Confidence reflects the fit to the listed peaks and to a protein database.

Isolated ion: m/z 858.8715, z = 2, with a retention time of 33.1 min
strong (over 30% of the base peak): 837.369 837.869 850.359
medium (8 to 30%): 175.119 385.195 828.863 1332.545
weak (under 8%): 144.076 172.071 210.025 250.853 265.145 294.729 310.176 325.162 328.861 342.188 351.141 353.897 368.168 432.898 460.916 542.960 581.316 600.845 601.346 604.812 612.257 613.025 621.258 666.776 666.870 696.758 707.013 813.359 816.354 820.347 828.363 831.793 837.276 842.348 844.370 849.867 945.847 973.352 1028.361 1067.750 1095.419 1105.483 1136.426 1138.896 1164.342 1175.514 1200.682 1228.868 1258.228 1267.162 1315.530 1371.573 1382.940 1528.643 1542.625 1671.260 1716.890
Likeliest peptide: [Carbamyl]-QGRPVYC[Carbamidomethyl]SNC[Carbamidomethyl]YNR
Confidence in the match: 0.90
Chemical formula: C69H105N25O23S2; Calculated monoisotopic mass: 1715.7257 Da; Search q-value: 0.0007; Neutral mass: 1715.728 Da
Peak labels: 175.12 is y1, 612.26 is y4, 1136.43 is y8, 1332.55 is y10, 666.78 is y10^2+, 172.07 is b1, 385.20 is b3, 581.32 is b5, 1105.48 is b9, 1542.63 is b12, 1315.53 is y10-NH3, 1528.64 is y12-NH3, 368.17 is b3-NH3, 144.08 is a1, 849.87 is parent-H2O^2+, 850.36 is parent-NH3^2+

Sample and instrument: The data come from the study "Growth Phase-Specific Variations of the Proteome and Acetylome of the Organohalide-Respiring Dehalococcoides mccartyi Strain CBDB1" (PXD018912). The specimen is from Dehalococcoides mccartyi CBDB1. The sample: strain: CBDB1; material: cells; medium: carbonate-buffered synthetic medium with acetate, hydrogen and 1,2,3-trichlorobenzene. The proteins underwent trypsin digestion.